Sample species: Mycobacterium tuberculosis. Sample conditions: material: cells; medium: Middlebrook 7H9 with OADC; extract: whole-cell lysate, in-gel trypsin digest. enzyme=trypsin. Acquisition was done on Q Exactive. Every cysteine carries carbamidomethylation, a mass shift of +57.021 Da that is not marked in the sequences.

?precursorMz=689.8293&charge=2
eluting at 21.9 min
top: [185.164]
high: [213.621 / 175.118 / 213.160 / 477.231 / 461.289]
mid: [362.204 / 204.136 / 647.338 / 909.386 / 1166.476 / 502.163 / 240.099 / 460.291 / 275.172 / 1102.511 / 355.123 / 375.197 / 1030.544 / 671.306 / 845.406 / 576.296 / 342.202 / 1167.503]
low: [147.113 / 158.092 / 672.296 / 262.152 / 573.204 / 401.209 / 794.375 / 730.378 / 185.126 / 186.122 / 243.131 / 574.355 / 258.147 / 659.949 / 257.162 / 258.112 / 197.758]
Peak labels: {"147.113": "y1+", "204.136": "y2+", "275.172": "y3+", "362.204": "y4+", "477.231": "y5+", "576.296": "y6+", "647.338": "y7+", "794.375": "y8+", "213.160": "b2+", "342.202": "b3+", "186.122": "y2-H2O+", "257.162": "y3-H2O+", "258.147": "y3-NH3+", "730.378": "y8-CH4SO+", "845.406": "y9-CH4SO+", "1102.511": "y11-CH4SO+", "185.164": "a2+"}
Ranking: {"VIEQDM[Oxidation]AVDSAGK": "very high"}
Modifications: oxidation on M6; Chemical formula: C56H95N15O23S; Theoretical neutral mass: 1377.6446 Da; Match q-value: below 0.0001; Source protein: Calcium dodecin (secE2, Q6MX43); Order taken from the database: V1-I2, Q4-D5